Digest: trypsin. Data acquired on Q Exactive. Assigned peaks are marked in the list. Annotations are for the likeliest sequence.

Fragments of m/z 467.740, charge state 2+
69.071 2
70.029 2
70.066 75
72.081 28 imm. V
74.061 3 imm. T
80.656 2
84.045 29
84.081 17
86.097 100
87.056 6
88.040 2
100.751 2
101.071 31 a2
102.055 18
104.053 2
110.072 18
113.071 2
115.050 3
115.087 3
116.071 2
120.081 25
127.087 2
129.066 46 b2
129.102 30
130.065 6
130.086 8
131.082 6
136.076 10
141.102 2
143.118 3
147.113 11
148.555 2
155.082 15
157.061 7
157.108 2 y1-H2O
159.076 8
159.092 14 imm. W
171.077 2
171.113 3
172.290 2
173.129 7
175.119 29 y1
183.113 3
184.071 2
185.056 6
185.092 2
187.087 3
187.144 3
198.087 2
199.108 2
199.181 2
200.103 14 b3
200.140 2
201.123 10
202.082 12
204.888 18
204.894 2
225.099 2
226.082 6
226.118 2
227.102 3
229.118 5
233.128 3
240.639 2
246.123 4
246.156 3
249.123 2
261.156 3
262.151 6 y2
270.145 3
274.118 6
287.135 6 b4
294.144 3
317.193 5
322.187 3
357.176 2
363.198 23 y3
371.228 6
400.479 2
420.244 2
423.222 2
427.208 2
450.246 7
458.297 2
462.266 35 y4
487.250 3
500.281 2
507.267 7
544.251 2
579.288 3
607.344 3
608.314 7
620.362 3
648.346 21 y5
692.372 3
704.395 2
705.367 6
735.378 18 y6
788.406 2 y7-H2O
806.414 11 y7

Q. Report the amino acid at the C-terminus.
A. It is arginine (R).

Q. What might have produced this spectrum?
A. GAASWVTSR (confident)

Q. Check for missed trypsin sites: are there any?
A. None present.